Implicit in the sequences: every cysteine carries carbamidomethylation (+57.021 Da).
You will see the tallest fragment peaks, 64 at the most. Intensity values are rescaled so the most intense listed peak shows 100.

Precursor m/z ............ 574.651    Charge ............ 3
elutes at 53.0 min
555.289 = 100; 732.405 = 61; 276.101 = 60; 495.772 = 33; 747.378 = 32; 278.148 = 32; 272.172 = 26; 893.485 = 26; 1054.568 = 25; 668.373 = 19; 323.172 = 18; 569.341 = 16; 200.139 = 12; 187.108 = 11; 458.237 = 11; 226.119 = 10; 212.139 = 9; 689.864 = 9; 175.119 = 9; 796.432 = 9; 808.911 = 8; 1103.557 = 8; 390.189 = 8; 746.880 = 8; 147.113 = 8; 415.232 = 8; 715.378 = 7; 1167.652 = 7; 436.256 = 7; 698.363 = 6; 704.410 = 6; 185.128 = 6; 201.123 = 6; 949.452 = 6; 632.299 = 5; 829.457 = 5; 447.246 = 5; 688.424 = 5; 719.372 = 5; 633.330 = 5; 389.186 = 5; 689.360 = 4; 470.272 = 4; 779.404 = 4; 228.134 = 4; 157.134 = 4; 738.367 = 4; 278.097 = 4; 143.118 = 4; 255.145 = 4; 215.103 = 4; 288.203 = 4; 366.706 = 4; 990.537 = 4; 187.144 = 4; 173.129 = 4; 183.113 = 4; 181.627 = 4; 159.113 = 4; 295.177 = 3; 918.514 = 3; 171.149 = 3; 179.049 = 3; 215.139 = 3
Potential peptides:
1. KNNIVYPPQLPGEPR	high, 99%
Mods: none
Backbone bonds with an ion: 10 of 14
Order not fixed by the main ion series: K1-I4, G12-E13
Labelled peaks:
175.119	y1
272.172	y2
458.237	y4
555.289	y5
278.148	y5²⁺
668.373	y6
796.432	y7
893.485	y8
447.246	y8²⁺
990.537	y9
495.772	y9²⁺
470.272	b4
569.341	b5
732.405	b6
366.706	b6²⁺
829.457	b7
415.232	b7²⁺
1054.568	b9
1167.652	b10
255.145	y2-NH3
779.404	y7-NH3
226.119	b2-NH3
715.378	b6-NH3
704.410	a6
200.139	int. NI-CO
228.134	int. NI
323.172	int. PPQ
436.256	int. PPQL

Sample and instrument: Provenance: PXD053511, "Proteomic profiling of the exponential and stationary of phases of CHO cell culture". The specimen is from Cricetulus griseus. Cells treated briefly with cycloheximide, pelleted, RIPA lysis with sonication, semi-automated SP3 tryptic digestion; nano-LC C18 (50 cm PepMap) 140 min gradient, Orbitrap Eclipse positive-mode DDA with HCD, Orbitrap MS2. Conditions of this sample: strain: CHO-K1GS (non-antibody producing); material: cell pellet; medium: CD FortiCHO with 4 mM L-glutamine; treatment: cycloheximide before harvest; dose: 100 µg/ml for 5 min; time: 96 h (exponential phase). Peptides were generated by digestion with trypsin. Instrument: Orbitrap Eclipse; fragmentation: HCD.